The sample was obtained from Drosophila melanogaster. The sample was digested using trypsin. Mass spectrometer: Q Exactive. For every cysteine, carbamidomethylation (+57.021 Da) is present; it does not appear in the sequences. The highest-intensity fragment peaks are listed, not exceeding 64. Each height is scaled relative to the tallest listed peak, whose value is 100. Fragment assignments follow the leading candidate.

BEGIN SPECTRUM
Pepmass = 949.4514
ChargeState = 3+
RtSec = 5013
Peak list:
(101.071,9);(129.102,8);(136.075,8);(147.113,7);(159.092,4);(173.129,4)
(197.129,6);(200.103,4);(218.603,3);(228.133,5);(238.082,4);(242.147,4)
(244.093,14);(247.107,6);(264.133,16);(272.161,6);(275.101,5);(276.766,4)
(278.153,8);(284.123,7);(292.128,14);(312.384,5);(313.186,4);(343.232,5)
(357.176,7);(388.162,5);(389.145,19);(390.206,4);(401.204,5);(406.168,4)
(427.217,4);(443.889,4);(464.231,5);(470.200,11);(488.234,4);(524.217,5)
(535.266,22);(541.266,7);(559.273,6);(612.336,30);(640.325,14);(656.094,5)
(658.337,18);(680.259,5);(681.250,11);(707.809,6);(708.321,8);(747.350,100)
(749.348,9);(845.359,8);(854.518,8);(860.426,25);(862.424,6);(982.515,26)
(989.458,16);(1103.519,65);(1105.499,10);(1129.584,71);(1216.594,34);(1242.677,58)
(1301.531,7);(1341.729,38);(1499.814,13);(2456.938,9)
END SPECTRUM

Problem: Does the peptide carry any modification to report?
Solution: Nope.

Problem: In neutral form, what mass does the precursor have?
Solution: Taking the proton mass 1.00728 off the m/z and then multiplying by 3 gives 2845.332 Da.

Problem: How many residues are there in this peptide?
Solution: Length: 23 residues.

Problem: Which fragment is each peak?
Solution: 101.071 a1, 129.102 y1-H2O, 136.075 immonium Y, 147.113 y1, 159.092 immonium W, 200.103 internal AQ, 228.133 internal IN, 242.147 internal QI, 244.093 internal NE, 264.133 a2, 275.101 b2-NH3, 278.153 y2, 284.123 internal PDA, 292.128 b2, 313.186 internal LAQ, 357.176 internal INE, 388.162 b3-H2O, 389.145 b3-NH3, 406.168 b3, 464.231 y3, 470.200 internal PDAW, 535.266 y4, 680.259 b5-H2O, 681.250 b5-NH3, 707.809 b11-NH3(2+), 747.350 y6, 845.359 b6, 860.426 y7, 989.458 y8, 1103.519 y9, 1216.594 y10, 1301.531 b10-NH3

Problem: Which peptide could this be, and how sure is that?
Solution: QYNYEFKDTELAQINELPDAWMK, probability 0.99